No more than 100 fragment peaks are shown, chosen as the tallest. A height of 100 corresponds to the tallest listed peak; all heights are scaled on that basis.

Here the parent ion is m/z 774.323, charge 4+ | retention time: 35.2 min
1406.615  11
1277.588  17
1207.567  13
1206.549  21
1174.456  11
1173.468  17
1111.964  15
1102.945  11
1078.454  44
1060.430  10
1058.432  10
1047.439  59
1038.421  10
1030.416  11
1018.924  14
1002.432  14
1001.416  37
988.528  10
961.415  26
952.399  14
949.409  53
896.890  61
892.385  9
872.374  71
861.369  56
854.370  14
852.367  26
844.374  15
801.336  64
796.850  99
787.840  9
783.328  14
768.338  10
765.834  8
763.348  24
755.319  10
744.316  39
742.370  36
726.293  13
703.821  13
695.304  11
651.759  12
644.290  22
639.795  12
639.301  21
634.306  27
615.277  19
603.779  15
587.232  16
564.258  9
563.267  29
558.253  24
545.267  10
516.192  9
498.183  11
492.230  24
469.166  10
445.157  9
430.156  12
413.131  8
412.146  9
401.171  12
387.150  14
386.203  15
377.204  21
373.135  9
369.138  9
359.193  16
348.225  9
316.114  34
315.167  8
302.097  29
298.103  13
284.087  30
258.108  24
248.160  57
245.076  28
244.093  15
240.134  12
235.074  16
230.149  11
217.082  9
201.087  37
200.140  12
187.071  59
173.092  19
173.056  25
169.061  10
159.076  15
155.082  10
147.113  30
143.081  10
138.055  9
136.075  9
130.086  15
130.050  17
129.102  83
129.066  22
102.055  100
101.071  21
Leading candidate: KEGAGDGEGAEGDEAEGEEAKEGEEAADETK
Reliability: high, 99%
Modifications: none
Chemical formula: C121H188N34O61
Calculated mass: 3093.2654 Da
Bonds covered: 27 of 30
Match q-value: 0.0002
Measured neutral mass: 3093.263 Da
Order not shown by the fragments: K1-G3, G5-D6
Explained peaks:
ion	m/z
y1 +K	147.11
y2 +T	248.16
y3 +E	377.20
y4 +D	492.23
y5 +A	563.27
y6 +A	634.31
y7 +E	763.35
y8 +E	892.39
y9 +G	949.41
y10 +E	1078.45
y11 +K	1206.55
y11++	603.78
y12 +A	1277.59
y12++	639.30
y13 +E	1406.62
y13++	703.82
y14++ +E	768.34
y15++ +G	796.85
y16++ +E	861.37
y17++ +A	896.89
y18++ +E	961.42
y19++ +D	1018.92
y20++ +G	1047.44
y21++ +E	1111.96
b3 +KEG	315.17
b4 +A	386.20
b6 +GD	558.25
b7 +G	615.28
b8 +E	744.32
b9 +G	801.34
b9++	401.17
b10 +A	872.37
b11 +E	1001.42
b12 +G	1058.43
b13 +D	1173.47
b13++	587.23
b14++ +E	651.76
y1-H2O	129.10
y1-NH3	130.09
y3-H2O	359.19
y13-NH3++	695.30
y15-H2O++	787.84
y16-H2O++	852.37
y18-H2O++	952.40
y20-H2O++	1038.42
y21-H2O++	1102.95
b2-H2O	240.13
b9-H2O	783.33
b10-H2O	854.37
a2	230.15
a10	844.37
internal-GA-CO	101.07
internal-GA	129.07
internal-AA	143.08
internal-EG-CO	159.08
internal-EG-H2O	169.06
internal-GD	173.06
internal-AE-CO	173.09
internal-EG	187.07
internal-AK	200.14
internal-AE	201.09
internal-DE-CO	217.08
internal-AGD	244.09
internal-DE	245.08
internal-EGA	258.11
internal-DGE-H2O	284.09
internal-DEA-H2O	298.10
internal-DGE	302.10
internal-DEA	316.11
internal-AEGD	373.14
internal-EGAE	387.15
internal-DEAE	445.16
E immonium	102.06

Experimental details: Material from Drosophila melanogaster was analysed. Proteins were proteolysed with trypsin. How were the spectra acquired? On Q Exactive, using HCD.